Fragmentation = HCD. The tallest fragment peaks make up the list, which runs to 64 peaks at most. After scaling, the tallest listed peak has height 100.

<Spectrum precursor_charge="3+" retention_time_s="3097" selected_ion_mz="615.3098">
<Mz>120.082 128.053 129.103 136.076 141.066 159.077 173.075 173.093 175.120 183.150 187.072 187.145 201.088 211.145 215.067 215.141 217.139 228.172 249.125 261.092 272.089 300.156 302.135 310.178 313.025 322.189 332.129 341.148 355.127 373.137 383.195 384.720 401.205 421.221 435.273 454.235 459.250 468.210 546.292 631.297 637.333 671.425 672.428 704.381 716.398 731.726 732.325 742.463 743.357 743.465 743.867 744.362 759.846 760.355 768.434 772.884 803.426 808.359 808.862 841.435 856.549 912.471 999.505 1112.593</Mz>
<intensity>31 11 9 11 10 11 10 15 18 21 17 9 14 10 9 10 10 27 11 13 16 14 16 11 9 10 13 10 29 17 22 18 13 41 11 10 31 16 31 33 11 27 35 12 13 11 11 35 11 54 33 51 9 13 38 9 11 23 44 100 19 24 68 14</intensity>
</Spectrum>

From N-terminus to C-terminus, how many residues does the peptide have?
Peptide length = 17 residues.

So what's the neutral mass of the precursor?
The value is 1842.908 Da, the product of (m/z − 1.00728) and 3.

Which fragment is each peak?
459.250 y3 +FRH; 631.297 y5 +GD; 841.435 y7 +PL; 421.221 y7++; 912.471 y8 +A; 999.505 y9 +S; 1112.593 y10 +I; 772.884 y14++; 187.072 b2 +AD; 300.156 b3 +L; 401.205 b4 +T; 732.325 b7 +AEM; 383.195 b4-H2O; 454.235 b5-H2O; 159.077 a2; 302.135 int TAE; 332.129 int AEM; 120.082 imm(F)

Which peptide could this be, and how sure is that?
ADLTAEMISAPLGDFRH
Confidence: high

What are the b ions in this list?
b2, b3, b4 and b7.

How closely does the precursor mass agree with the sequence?
Error in ppm: +7.7 (calculated m/z 615.3051).

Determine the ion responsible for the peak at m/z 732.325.
m/z 732.325: b7, the first 7 residues (ADLTAEM), charge 1+.